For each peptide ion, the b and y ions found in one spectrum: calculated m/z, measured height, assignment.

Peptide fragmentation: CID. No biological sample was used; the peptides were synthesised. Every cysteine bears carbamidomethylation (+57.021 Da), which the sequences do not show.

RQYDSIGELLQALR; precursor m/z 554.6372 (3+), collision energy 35
175.119 123 (y1)
244.153 19 (y4^2)
282.132 1 (b4^2)
285.167 13 (b2)
288.203 472 (y2)
300.695 68 (y5^2)
325.648 10 (b5^2)
357.237 72 (y6^2)
359.240 413 (y3)
382.190 17 (b6^2)
410.701 28 (b7^2)
421.758 25 (y7^2)
448.230 12 (b3)
450.269 137 (y8^2)
475.222 242 (b8^2)
487.299 852 (y4)
506.811 23 (y9^2)
531.764 667 (b9^2)
563.257 30 (b4)
588.306 825 (b10^2)
600.383 665 (y5)
607.841 3 (y11^2)
650.289 66 (b5)
652.336 418 (b11^2)
687.854 999 (b12^2)
713.467 135 (y6)
744.396 630 (b13^2)
763.373 169 (b6)
820.395 41 (b7)
842.509 30 (y7)
899.531 99 (y8)
949.437 246 (b8)
1012.615 6 (y9)
1062.521 145 (b9)
1175.605 15 (b10)
1374.701 2 (b12)

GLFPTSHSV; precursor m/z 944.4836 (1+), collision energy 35
318.181 14 (b3)
342.177 88 (y3)
415.234 4 (b4)
429.209 60 (y4)
516.282 3 (b5)
530.257 15 (y5)
603.314 27 (b6)
627.310 999 (y6)
740.373 506 (b7)
774.378 358 (y7)
827.405 477 (b8)
887.462 9 (y8)

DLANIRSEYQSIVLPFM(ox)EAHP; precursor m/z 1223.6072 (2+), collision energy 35
414.198 4 (b4)
453.209 10 (y4)
527.282 11 (b5)
585.305 2 (y10^2)
600.245 13 (y5)
639.310 7 (b11^2)
683.383 37 (b6)
692.850 1 (y12^2)
745.386 9 (b13^2)
747.313 35 (y6)
770.416 7 (b7)
774.382 3 (y13^2)
844.366 293 (y7)
850.454 7 (b15^2)
882.419 7 (y15^2)
899.458 52 (b8)
923.989 8 (b16^2)
957.450 152 (y8)
960.470 19 (y16^2)
997.506 17 (b17^2)
1056.518 89 (y9)
1062.521 42 (b9)
1074.033 20 (y18^2)
1097.546 28 (b19^2)
1109.552 54 (y19^2)
1166.076 999 (b20^2)
1166.094 999 (y20^2)
1169.602 40 (y10)
1190.580 91 (b10)
1256.634 22 (y11)
1277.612 49 (b11)
1384.693 12 (y12)
1390.696 141 (b12)
1489.765 360 (b13)
1547.756 27 (y13)
1602.849 775 (b14)
1676.799 4 (y14)
1699.901 11 (b15)
1763.831 8 (y15)
1846.970 21 (b16)
1919.932 3 (y16)
1994.005 18 (b17)

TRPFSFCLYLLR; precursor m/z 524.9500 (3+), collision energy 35
175.119 58 (y1)
178.108 15 (b3^2)
201.147 76 (y3^2)
258.156 29 (b2)
288.203 78 (y2)
295.158 25 (b5^2)
339.221 81 (y5^2)
355.209 30 (b3)
368.692 84 (b6^2)
401.287 225 (y3)
419.236 223 (y6^2)
448.708 408 (b7^2)
502.277 175 (b4)
505.250 999 (b8^2)
536.286 29 (y8^2)
564.350 513 (y4)
586.781 389 (b9^2)
589.309 72 (b5)
609.821 57 (y9^2)
643.324 212 (b10^2)
658.347 104 (y10^2)
677.434 247 (y5)
699.866 98 (b11^2)
736.378 142 (b6)
736.398 142 (y11^2)
837.465 93 (y6)
896.408 38 (b7)
984.534 8 (y7)
1009.492 13 (b8)

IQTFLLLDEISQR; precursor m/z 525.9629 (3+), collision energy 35
175.119 115 (y1)
242.150 42 (b2)
252.150 44 (y4^2)
303.178 194 (y2)
343.198 46 (b3)
374.185 227 (y6^2)
390.210 999 (y3)
430.727 307 (y7^2)
487.269 68 (y8^2)
490.266 177 (b4)
503.294 610 (y4)
603.350 239 (b5)
617.346 24 (y10^2)
632.336 161 (y5)
667.869 112 (y11^2)
716.434 615 (b6)
731.899 72 (y12^2)
747.363 327 (y6)
829.518 206 (b7)
860.447 45 (y7)
944.545 54 (b8)
973.531 3 (y8)
1073.588 237 (b9)
1186.672 6 (b10)

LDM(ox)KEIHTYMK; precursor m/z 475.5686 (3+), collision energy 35
147.113 104 (y1)
221.112 18 (y3^2)
229.118 267 (b2)
252.628 44 (b4^2)
278.153 44 (y2)
317.149 2 (b5^2)
340.165 242 (y5^2)
376.154 94 (b3)
396.707 999 (y6^2)
441.217 166 (y3)
442.221 321 (b7^2)
461.229 330 (y7^2)
492.745 45 (b8^2)
504.249 171 (b4)
525.276 241 (y8^2)
542.264 500 (y4)
574.276 258 (b9^2)
598.794 849 (y9^2)
633.291 392 (b5)
639.797 503 (b10^2)
656.307 665 (y10^2)
679.323 101 (y5)
746.375 66 (b6)
792.407 34 (y6)
883.434 9 (b7)
921.450 13 (y7)
984.482 5 (b8)

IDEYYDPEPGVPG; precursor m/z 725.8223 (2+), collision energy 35
229.118 4 (b2)
272.160 2 (y3)
329.182 8 (y4)
358.161 16 (b3)
426.235 149 (y5)
521.224 38 (b4)
555.277 14 (y6)
652.330 277 (y7)
684.288 555 (b5)
767.357 767 (y8)
799.314 221 (b6)
896.367 7 (b7)
930.420 50 (y9)
1025.410 234 (b8)
1093.484 13 (y10)
1122.463 4 (b9)
1179.484 7 (b10)
1222.526 1 (y11)
1278.552 999 (b11)
1337.553 1 (y12)